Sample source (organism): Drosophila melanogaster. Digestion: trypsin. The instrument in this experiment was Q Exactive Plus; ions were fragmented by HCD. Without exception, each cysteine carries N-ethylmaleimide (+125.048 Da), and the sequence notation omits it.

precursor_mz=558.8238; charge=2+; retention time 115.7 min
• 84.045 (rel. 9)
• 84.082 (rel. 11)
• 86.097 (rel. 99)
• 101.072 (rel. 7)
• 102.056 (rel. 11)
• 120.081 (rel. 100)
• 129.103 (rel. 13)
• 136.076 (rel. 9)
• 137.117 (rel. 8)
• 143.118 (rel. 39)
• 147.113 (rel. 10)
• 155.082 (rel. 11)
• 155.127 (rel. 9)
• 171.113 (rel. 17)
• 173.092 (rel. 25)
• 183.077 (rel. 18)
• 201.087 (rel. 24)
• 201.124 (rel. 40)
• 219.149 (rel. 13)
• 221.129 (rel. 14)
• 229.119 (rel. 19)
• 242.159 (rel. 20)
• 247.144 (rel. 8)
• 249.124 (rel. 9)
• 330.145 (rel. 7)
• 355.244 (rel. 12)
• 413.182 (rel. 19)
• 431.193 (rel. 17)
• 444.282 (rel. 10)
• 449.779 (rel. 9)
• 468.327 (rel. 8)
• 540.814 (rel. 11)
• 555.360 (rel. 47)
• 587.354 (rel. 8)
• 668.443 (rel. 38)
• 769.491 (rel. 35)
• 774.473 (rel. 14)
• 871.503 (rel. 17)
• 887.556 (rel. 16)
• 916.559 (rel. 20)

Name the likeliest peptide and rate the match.
EAFTLSLLSK[Label:13C(6)15N(2)]
Chance of being right: 99%

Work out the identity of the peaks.
- y1, 155.13
- y2, 242.16
- y3, 355.24
- y4, 468.33
- y5, 555.36
- y6, 668.44
- y7, 769.49
- y8, 916.56
- b2, 201.09
- y1-H2O, 137.12
- y8-H2O²⁺, 449.78
- b2-H2O, 183.08
- b3-H2O, 330.15
- b4-H2O, 431.19
- a1, 102.06
- a2, 173.09
- internal LS, 201.12
- internal FT-CO, 221.13
- internal FT, 249.12
- immonium E-H2O, 84.05
- immonium L/I, 86.10
- immonium F, 120.08

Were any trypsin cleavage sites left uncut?
No, none.